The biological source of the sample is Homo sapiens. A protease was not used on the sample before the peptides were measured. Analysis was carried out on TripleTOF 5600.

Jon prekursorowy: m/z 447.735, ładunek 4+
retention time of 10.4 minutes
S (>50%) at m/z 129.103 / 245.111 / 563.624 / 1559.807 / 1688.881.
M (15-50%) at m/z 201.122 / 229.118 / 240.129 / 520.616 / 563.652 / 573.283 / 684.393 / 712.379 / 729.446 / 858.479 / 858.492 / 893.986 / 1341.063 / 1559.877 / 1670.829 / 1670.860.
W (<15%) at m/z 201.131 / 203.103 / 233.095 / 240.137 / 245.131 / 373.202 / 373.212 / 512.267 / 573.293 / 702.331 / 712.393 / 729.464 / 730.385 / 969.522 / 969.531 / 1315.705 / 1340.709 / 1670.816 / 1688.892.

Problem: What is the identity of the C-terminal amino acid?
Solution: E = glutamate.

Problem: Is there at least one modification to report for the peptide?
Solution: None to report.

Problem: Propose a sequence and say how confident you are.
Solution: VEMLRTVKEEAEKPE [secure, 99%]

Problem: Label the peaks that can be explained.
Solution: a_2 at 201.122, b_2 at 229.118, y_2 at 245.111, int(ML) at 245.131, y_3 at 373.212, y_13 3+ at 520.616, y_14 3+ at 563.624, y_5 at 573.283, y_6 at 702.331, b_6-H2O at 712.379, b_6 at 730.385, y_11 at 1315.705, y_13 at 1559.807, y_14-H2O at 1670.829, y_14 at 1688.881

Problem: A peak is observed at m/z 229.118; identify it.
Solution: m/z 229.118 is assigned as b_2, that is, the first 2 residues (VE), charge 1+.

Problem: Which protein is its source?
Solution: Glucosidase 2 subunit beta (PRKCSH, P14314), residues 173 to 187.

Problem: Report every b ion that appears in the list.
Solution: b2 and b6.

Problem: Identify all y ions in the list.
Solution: y2, y3, y5, y6, y11, y13 and y14.